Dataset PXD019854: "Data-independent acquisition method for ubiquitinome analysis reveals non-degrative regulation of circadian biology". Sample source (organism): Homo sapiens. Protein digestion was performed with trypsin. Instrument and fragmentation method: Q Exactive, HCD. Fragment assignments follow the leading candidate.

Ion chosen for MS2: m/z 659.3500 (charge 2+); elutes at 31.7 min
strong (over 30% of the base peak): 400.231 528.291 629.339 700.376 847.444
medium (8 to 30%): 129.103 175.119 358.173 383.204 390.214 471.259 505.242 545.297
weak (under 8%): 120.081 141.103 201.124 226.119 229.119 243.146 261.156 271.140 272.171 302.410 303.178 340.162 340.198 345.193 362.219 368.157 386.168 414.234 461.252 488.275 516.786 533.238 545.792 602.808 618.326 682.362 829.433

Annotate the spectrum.
120.081 = immonium F, 175.119 = y1, 201.124 = a2, 226.119 = internal GAP, 229.119 = b2, 303.178 = y3, 358.173 = internal DK(gg), 362.219 = internal K(gg)F-CO, 383.204 = y4-NH3, 390.214 = internal K(gg)F, 400.231 = y4, 461.252 = internal K(gg)FA, 471.259 = b3, 505.242 = internal DK(gg)F, 528.291 = y6, 545.297 = y10++, 602.808 = y11++, 618.326 = b4, 629.339 = y7, 682.362 = y8-H2O, 700.376 = y8

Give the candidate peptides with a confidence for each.
  IDK(gg)FATGAPGAR | 99%